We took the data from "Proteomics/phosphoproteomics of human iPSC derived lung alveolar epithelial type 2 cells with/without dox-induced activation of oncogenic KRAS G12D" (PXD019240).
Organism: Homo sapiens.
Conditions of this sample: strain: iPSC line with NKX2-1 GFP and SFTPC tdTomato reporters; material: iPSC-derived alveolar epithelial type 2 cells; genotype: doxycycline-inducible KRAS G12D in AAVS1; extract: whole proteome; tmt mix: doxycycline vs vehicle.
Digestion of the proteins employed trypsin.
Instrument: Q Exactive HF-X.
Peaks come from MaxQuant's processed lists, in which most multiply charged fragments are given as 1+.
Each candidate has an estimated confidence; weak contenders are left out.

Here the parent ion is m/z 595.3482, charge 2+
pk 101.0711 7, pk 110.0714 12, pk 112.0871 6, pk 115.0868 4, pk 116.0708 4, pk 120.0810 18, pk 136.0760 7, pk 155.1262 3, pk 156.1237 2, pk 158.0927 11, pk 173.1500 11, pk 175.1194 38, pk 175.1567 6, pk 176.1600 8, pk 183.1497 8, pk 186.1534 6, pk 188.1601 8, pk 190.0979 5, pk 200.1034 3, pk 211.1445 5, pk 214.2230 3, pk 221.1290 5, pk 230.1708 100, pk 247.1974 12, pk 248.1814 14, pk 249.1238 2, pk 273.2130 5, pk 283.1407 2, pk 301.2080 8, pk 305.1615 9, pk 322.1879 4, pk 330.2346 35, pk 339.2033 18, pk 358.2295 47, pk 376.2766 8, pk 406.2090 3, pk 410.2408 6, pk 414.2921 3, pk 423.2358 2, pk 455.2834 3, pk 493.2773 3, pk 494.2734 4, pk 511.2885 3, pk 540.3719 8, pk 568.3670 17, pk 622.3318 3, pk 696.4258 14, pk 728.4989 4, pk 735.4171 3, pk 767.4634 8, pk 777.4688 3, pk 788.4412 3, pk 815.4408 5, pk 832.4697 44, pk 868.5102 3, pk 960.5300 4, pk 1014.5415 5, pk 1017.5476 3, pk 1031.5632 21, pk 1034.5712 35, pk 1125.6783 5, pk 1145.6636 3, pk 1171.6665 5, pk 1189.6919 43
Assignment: (tmt)-QPLQATFR, very strong
PTMs: a TMT 6/10/11-plex tag on the N-terminus; Calculated mass: 1188.6818 Da; Error: +0.0 ppm; Share of listed intensity explained: 65%; Bond coverage: 7 of 7; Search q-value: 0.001; Taxon: Homo sapiens; Neutral mass: 1188.682 Da
Peak labels: 230.17 = tag ion, 358.23 = b1, 832.47 = y7, 1189.69 = prec, 175.12 = y1, 330.23 = a1, 339.20 = int PLQ, 120.08 = immonium F, 568.37 = b3, 696.43 = b4, 158.09 = y1-NH3, 305.16 = y2-NH3, 540.37 = a3, 767.46 = b5, 101.07 = immonium Q, 410.24 = int PLQA, 112.09 = immonium R-NH3, 815.44 = y7-NH3, 494.27 = y4, 322.19 = y2, 868.51 = b6, 622.33 = y5, 406.21 = y3-NH3, 455.28 = b2, 735.42 = y6, 511.29 = int PLQAT, 423.24 = y3